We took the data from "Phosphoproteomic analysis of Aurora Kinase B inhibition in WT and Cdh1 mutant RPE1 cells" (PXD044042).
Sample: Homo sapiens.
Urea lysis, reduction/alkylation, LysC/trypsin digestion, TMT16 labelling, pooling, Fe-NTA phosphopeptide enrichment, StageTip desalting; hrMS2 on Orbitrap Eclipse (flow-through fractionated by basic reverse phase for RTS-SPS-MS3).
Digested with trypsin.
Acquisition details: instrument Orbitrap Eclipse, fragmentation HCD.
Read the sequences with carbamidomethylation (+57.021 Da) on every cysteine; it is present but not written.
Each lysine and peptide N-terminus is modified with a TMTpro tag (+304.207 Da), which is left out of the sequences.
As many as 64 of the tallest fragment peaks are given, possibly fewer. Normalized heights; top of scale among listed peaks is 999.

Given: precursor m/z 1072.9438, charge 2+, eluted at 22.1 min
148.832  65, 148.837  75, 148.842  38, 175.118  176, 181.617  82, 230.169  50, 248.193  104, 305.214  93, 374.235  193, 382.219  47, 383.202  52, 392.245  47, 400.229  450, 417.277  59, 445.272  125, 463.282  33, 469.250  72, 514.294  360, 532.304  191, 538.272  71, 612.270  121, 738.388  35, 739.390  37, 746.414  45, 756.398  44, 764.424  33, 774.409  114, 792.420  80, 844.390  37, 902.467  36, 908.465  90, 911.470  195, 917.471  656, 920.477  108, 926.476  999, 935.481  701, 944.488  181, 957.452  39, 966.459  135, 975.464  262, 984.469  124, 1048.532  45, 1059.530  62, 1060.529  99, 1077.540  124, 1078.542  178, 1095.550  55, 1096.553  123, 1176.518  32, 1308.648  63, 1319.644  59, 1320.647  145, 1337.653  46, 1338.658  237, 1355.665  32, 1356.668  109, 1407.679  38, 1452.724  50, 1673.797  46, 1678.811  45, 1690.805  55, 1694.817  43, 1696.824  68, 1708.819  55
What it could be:
1) SAS[Phospho]PY[Phospho]PSHSLSS[Phospho]PQR | less likely
2) S[Phospho]AS[Phospho]PYPSHSLSS[Phospho]PQR | less likely
3) SAS[Phospho]PY[Phospho]PS[Phospho]HSLSSPQR | less likely
4) SAS[Phospho]PYPS[Phospho]HSLSS[Phospho]PQR | less likely
Neutral mass: 2143.873 Da
Fragment matches for the leading candidate: 400.229 = y3+, 532.304 = b3-H3PO4+, 175.118 = y1+, 445.272 = b2-H2O+, 1077.540 = y10-H3PO4+, 612.270 = b3-H2O+, 305.214 = cleaved tag, 469.250 = y4-H3PO4+, 383.202 = y3-NH3+, 382.219 = y3-H2O+, 392.245 = b1+, 756.398 = y7-H3PO4+, 463.282 = b2+